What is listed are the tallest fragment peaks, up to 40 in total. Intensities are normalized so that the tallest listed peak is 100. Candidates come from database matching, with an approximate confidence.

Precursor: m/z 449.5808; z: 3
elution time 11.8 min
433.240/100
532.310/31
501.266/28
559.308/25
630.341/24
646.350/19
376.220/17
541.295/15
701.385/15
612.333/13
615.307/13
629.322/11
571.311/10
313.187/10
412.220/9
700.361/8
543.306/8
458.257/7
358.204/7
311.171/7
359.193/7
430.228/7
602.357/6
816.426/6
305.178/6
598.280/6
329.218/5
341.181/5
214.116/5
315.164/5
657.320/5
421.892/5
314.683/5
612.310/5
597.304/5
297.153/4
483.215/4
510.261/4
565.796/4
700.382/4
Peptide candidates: {"SIKETAANVGASAK": "firm, 99%"}
Mods: none | Elemental formula: C56H99N17O21 | Precursor error: +0.3 ppm | Matched intensity: 68% | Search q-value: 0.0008 | Protein match: LEA 4 protein (LOC101506718, E7BSD7) | Observed mass: 1345.721 Da | Order taken from the database: S1-K3, S12-K14
Explained peaks: 305.178: y3 | 376.220: y4 | 433.240: y5 | 532.310: y6 | 646.350: y7 | 359.193: y8++ | 329.218: b3 | 458.257: b4 | 559.308: b5 | 630.341: b6 | 701.385: b7 | 358.204: y4-H2O | 629.322: y7-NH3 | 315.164: y7-NH3++ | 700.361: y8-NH3 | 541.295: b5-H2O | 612.333: b6-H2O | 214.116: int NV | 430.228: int KETA

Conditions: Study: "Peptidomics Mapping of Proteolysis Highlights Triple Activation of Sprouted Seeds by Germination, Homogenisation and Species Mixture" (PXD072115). Source instrument: timsTOF Pro.